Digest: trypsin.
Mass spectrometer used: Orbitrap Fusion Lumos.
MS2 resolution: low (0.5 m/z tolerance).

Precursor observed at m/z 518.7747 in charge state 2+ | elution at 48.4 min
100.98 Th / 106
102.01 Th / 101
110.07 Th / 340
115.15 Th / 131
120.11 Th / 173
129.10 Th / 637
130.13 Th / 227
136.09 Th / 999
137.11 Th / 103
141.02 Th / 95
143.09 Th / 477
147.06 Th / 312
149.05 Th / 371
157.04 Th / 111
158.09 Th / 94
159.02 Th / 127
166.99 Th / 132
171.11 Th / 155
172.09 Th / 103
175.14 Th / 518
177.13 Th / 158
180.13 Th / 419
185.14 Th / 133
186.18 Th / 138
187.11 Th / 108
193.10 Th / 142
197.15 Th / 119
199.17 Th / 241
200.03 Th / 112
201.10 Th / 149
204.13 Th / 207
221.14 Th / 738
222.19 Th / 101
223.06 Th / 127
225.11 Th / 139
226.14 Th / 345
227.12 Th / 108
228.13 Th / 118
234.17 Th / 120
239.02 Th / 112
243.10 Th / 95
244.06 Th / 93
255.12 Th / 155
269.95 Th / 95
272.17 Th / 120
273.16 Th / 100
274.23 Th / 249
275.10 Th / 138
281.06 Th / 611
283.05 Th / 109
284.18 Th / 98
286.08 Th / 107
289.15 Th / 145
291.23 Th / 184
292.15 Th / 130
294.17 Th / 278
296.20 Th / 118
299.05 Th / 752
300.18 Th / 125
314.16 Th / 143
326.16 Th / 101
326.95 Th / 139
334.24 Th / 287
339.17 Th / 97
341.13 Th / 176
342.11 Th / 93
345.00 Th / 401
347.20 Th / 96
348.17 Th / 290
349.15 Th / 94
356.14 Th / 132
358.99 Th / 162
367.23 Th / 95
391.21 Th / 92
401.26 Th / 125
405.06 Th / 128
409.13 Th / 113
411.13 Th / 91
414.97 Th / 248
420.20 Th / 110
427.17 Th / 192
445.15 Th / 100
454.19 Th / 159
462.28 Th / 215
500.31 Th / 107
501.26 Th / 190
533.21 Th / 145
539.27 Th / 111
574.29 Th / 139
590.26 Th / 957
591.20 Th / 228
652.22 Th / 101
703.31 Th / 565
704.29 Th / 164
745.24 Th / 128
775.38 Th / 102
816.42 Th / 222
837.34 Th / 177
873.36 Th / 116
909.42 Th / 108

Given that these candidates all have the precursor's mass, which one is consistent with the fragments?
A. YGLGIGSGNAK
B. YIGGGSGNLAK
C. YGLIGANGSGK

C, peptide YGLIGANGSGK.

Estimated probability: 99%
Fragment ions: 129.10 -> y1-H2O; 147.06 -> y1; 193.10 -> a2; 204.13 -> y2; 221.14 -> b2; 291.23 -> y3; 334.24 -> b3; 348.17 -> y4; 445.15 -> y5-NH3; 462.28 -> y5; 533.21 -> y6; 590.26 -> y7; 591.20 -> y7 iso1; 703.31 -> y8; 704.29 -> y8 iso1; 816.42 -> y9; 873.36 -> y10 or b10-NH3